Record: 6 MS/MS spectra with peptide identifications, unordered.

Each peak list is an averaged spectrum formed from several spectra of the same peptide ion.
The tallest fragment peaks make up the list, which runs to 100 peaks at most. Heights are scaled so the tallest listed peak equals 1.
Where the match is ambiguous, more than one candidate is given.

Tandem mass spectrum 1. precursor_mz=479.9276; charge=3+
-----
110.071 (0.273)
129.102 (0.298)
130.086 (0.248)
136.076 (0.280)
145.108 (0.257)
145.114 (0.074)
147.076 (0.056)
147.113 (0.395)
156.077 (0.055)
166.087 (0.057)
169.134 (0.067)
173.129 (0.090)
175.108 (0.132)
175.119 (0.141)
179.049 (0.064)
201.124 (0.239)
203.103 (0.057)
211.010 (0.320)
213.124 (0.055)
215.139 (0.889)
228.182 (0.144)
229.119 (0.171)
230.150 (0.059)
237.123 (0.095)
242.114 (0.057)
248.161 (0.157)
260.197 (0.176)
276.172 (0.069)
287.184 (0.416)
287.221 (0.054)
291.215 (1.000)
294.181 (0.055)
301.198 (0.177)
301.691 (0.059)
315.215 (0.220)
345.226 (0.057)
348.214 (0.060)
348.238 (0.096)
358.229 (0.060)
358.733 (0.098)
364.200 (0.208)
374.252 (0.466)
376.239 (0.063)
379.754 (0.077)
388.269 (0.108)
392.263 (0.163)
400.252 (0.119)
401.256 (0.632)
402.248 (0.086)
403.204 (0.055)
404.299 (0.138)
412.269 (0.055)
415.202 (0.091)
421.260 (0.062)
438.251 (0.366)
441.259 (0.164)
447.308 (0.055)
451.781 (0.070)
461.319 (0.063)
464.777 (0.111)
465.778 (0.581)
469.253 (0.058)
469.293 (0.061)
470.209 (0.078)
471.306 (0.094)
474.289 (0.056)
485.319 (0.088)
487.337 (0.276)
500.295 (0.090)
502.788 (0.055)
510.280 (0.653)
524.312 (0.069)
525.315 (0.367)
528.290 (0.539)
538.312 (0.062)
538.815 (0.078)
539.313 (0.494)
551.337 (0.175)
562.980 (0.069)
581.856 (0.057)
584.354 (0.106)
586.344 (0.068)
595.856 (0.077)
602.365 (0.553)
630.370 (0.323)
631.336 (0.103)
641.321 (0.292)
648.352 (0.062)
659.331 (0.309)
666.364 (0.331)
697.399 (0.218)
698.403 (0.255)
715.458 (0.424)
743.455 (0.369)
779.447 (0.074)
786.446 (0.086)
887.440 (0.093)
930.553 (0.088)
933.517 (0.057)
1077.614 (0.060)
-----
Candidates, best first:
1. [iTRAQ4plex]-AAPGSMIDLM[Oxidation]K[iTRAQ4plex] [almost certain]
Elemental formula: C56[13C]6H108N14[15N]2O18S2; Matched intensity: 37%
Ion assignments: 145.108 (tag ion) | 242.114 (PGS internal) | 276.172 (y3 2+) | 287.184 (b2) | 291.215 (y1) | 374.252 (y2-CH4SO) | 438.251 (y2) | 441.259 (b4) | 487.337 (y3-CH4SO) | 500.295 (a5) | 510.280 (b5-H2O) | 528.290 (b5) | 551.337 (y3) | 602.365 (y4-CH4SO) | 631.336 (a6) | 641.321 (b6-H2O) | 648.352 (y4-H2O) | 659.331 (b6) | 666.364 (y4) | 715.458 (y5-CH4SO) | 779.447 (y5) | 887.440 (b8) | 933.517 (y7-CH4SO)

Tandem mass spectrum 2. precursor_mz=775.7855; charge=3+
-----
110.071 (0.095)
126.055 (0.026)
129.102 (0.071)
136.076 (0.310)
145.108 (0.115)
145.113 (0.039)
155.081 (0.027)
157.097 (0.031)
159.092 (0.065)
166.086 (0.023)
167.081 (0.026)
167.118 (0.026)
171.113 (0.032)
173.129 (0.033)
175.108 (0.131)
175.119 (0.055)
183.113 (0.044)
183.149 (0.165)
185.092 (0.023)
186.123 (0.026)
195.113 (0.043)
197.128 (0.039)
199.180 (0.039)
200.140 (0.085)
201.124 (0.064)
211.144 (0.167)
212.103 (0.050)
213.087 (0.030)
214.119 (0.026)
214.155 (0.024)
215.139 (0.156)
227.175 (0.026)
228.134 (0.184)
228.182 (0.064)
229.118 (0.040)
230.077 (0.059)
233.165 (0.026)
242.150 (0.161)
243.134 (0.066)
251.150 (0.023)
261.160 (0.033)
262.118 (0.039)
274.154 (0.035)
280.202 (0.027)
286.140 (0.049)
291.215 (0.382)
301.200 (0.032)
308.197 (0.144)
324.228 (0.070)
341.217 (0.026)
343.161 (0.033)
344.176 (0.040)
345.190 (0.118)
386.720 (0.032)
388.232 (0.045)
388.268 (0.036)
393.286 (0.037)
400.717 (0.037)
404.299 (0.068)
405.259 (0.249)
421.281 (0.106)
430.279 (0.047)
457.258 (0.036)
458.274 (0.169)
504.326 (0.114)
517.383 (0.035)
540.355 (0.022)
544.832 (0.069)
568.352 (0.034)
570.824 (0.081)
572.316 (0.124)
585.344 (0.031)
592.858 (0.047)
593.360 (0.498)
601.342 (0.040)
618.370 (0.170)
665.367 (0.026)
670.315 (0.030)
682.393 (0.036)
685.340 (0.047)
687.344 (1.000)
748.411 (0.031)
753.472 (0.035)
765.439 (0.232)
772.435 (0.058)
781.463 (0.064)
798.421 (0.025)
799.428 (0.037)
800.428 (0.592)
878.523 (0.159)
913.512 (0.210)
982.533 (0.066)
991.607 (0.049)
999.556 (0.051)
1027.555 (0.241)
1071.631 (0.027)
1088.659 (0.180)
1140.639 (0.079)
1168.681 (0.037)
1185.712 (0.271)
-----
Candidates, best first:
1. [iTRAQ4plex]-EAINDIINLPPILFNVNK[iTRAQ4plex] [almost certain]
Elemental formula: C102[13C]6H177N25[15N]2O29; Matched intensity: 73%
Ion assignments: 145.108 (tag ion) | 167.118 (PP-CO internal) | 183.149 (LP-CO internal) | 186.123 (NV-CO internal) | 195.113 (PP internal) | 199.180 (II-CO internal) | 200.140 (IN-CO internal) | 201.124 (DI-CO internal) | 211.144 (LP internal) | 214.119 (NV internal) | 227.175 (II internal) | 228.134 (IN internal) | 229.118 (DI internal) | 230.077 (ND internal) | 233.165 (LF-CO internal) | 261.160 (LF internal) | 262.118 (FN internal) | 274.154 (b1) | 291.215 (y1) | 308.197 (LPP internal) | 324.228 (PIL internal) | 341.217 (IIN internal) | 343.161 (IND internal) | 345.190 (b2) | 388.232 (y2-NH3) | 405.259 (y2) | 421.281 (LPPI internal) | 430.279 (a3) | 458.274 (b3) | 504.326 (y3) | 544.832 (y8 2+) | 568.352 (PPILF internal) | 572.316 (b4) | 585.344 (PILFN internal) | 593.360 (y9 2+) | 601.342 (y4-NH3) | 618.370 (y4) | 670.315 (b5-NH3) | 682.393 (PPILFN internal) | 687.344 (b5) | 748.411 (y5-NH3) | 765.439 (y5) | 772.435 (a6) | 800.428 (b6) | 878.523 (y6) | 913.512 (b7) | 991.607 (y7) | 999.556 (a8) | 1027.555 (b8) | 1071.631 (y8-NH3) | 1088.659 (y8) | 1140.639 (b9) | 1168.681 (y9-NH3) | 1185.712 (y9)

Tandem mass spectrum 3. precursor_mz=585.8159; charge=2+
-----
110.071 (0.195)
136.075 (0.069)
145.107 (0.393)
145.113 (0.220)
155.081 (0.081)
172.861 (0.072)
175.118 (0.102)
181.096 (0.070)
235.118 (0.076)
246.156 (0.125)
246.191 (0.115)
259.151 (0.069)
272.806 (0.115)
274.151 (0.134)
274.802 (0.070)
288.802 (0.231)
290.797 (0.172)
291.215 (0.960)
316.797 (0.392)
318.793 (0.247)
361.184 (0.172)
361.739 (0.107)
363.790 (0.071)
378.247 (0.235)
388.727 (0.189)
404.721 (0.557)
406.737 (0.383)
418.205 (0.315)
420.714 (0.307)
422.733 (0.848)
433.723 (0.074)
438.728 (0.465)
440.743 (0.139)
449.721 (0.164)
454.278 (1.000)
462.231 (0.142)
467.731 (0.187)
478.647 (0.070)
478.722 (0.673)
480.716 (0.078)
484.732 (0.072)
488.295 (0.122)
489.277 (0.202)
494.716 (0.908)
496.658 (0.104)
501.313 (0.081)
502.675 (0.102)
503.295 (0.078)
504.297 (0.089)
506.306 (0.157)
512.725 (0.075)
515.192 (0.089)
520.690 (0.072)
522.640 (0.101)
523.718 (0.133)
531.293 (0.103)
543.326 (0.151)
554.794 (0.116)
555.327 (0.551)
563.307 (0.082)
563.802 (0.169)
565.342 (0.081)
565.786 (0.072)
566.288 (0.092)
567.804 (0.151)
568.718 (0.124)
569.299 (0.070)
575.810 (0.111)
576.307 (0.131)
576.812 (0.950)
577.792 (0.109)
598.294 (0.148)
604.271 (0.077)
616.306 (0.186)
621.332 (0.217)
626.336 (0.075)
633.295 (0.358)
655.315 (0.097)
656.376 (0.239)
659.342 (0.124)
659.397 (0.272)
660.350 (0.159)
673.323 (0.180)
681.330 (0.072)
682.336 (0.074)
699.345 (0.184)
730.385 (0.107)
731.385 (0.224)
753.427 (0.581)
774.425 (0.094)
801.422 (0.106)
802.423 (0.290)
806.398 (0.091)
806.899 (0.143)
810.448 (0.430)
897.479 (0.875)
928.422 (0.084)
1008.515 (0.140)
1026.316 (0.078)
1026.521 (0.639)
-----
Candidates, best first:
1. [iTRAQ4plex]-ESGPTTYK[iTRAQ4plex] [almost certain]
Elemental formula: C46[13C]6H83N11[15N]2O17; Matched intensity: 33%
Ion assignments: 136.075 (Y immonium) | 145.107 (tag ion) | 246.156 (a1) | 274.151 (b1) | 291.215 (y1) | 361.184 (b2) | 418.205 (b3) | 454.278 (y2) | 555.327 (y3) | 576.812 (precursor-H2O 2+) | 598.294 (b5-H2O) | 616.306 (b5) | 656.376 (y4) | 699.345 (b6-H2O) | 753.427 (y5) | 810.448 (y6) | 897.479 (y7)

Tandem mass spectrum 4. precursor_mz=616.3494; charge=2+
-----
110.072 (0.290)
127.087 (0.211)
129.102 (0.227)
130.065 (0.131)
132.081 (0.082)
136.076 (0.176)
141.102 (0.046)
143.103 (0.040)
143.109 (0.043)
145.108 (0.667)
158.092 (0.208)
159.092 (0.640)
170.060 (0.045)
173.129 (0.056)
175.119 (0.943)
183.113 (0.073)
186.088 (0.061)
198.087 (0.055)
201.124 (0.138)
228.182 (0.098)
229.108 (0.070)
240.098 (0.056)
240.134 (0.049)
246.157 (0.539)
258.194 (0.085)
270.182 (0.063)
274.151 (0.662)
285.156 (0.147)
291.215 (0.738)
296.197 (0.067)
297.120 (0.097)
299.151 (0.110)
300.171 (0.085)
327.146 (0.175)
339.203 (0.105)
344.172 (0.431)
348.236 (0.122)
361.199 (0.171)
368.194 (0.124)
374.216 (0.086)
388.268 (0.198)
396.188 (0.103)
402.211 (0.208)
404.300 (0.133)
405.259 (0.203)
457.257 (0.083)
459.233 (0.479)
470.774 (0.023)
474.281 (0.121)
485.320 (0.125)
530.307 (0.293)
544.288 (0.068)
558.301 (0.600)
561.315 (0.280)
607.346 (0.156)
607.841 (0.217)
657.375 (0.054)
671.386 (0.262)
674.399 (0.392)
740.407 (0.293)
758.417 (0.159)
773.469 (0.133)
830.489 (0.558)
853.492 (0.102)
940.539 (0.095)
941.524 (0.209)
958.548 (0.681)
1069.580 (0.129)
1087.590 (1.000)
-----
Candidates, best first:
1. [iTRAQ4plex]-EQGVLSLWR [almost certain]
Elemental formula: C53[13C]3H90N15[15N]O15; Matched intensity: 67%
Ion assignments: 145.108 (tag ion) | 158.092 (y1-NH3) | 159.092 (W immonium) | 173.129 (LS-CO internal) | 175.119 (y1) | 183.113 (LS-H2O internal) | 186.088 (QG internal) | 201.124 (LS internal) | 246.157 (a1) | 270.182 (GVL internal) | 274.151 (b1) | 285.156 (QGV internal) | 300.171 (LW internal) | 344.172 (y2-NH3) | 361.199 (y2) | 374.216 (a2) | 402.211 (b2) | 457.257 (y3-NH3) | 459.233 (b3) | 470.774 (y8-H2O 2+) | 474.281 (y3) | 530.307 (a4) | 544.288 (y4-NH3) | 558.301 (b4) | 561.315 (y4) | 607.346 (precursor-H2O 2+) | 607.841 (precursor-NH3 2+) | 657.375 (y5-NH3) | 671.386 (b5) | 674.399 (y5) | 740.407 (b6-H2O) | 758.417 (b6) | 773.469 (y6) | 830.489 (y7) | 853.492 (b7-H2O) | 940.539 (y8-H2O) | 941.524 (y8-NH3) | 958.548 (y8)

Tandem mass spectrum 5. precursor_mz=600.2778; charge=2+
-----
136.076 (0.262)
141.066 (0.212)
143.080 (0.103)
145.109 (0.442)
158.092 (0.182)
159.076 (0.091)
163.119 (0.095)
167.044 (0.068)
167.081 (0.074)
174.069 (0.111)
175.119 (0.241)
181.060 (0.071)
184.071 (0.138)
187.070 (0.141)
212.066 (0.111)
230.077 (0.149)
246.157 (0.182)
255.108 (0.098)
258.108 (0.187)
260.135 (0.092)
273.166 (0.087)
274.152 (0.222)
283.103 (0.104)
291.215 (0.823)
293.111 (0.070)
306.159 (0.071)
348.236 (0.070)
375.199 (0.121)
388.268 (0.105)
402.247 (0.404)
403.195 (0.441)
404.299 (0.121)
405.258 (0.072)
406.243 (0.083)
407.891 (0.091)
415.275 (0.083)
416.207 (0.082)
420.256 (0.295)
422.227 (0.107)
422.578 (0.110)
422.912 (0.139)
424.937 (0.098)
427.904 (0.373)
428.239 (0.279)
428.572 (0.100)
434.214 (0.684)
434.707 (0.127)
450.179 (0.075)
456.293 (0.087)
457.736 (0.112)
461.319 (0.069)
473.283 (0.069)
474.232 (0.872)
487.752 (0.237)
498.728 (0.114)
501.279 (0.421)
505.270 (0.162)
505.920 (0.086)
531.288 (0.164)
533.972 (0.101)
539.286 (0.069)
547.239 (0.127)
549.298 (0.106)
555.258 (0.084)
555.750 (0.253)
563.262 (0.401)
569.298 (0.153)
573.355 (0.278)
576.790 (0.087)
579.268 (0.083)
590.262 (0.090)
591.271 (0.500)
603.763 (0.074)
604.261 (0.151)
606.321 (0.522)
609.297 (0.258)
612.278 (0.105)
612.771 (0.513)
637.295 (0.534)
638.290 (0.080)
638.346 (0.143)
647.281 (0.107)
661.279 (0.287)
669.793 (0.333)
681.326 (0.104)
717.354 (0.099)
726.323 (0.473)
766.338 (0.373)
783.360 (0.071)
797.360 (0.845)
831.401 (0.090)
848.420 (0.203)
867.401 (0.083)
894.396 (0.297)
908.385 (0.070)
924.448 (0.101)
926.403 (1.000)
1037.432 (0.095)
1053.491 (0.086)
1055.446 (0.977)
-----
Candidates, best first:
1. [iTRAQ4plex]-EEAYEQMR [almost certain]
Elemental formula: C47[13C]3H78N13[15N]O18S; Matched intensity: 41%
Ion assignments: 136.076 (Y immonium) | 145.109 (tag ion) | 158.092 (y1-NH3) | 175.119 (y1) | 246.157 (a1) | 274.152 (b1) | 306.159 (y2) | 375.199 (a2) | 403.195 (b2) | 416.207 (y3-H2O) | 434.214 (y3) | 474.232 (b3) | 563.262 (y4) | 591.271 (precursor-H2O 2+) | 609.297 (a4) | 637.295 (b4) | 638.290 (b4 M+1) | 726.323 (y5) | 766.338 (b5) | 797.360 (y6) | 894.396 (b6) | 908.385 (y7-H2O) | 926.403 (y7)

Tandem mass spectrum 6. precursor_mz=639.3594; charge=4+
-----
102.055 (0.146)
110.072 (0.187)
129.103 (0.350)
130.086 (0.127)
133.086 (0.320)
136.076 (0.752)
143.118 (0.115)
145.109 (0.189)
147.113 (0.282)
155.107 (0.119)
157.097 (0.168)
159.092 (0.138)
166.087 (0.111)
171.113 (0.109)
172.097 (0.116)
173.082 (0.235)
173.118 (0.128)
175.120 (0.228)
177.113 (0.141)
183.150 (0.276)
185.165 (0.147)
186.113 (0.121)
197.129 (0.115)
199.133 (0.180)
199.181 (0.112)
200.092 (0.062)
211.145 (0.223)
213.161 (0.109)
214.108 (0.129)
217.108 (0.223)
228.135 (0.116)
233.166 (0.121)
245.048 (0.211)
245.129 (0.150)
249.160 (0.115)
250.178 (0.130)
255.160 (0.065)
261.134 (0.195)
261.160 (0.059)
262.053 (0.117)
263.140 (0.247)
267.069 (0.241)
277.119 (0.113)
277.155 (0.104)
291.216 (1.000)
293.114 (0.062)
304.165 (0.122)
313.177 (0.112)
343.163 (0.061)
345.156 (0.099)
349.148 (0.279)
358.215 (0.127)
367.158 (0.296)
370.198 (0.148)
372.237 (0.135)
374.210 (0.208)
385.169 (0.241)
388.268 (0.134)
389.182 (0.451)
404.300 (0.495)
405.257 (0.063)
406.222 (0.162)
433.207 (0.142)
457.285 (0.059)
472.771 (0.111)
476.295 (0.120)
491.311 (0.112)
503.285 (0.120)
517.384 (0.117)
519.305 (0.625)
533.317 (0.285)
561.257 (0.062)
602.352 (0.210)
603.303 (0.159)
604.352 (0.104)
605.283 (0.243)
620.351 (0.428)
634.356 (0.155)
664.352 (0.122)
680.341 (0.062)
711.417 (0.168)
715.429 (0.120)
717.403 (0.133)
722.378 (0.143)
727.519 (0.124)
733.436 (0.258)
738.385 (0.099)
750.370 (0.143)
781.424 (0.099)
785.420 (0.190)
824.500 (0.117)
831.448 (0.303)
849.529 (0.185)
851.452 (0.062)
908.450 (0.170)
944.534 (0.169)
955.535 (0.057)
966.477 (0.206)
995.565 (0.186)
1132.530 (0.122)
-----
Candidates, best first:
1. [iTRAQ4plex]-FNIPTNILYEPIYVLSGGQK[iTRAQ4plex] [almost certain]
Elemental formula: C115[13C]6H188N26[15N]2O32; Matched intensity: 29%
Ion assignments: 102.055 (E immonium) | 136.076 (Y immonium) | 145.109 (tag ion) | 291.216 (y1) | 358.215 (y6-H2O 2+) | 374.210 (PIY internal) | 406.222 (b2) | 476.295 (y3) | 491.311 (a3) | 519.305 (b3) | 533.317 (y4) | 620.351 (y5) | 715.429 (y6-H2O) | 717.403 (b5) | 733.436 (y6) | 831.448 (b6) | 944.534 (b7) | 995.565 (y8)

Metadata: Biological source: Plasmodium falciparum. The peptide ions were fragmented by HCD.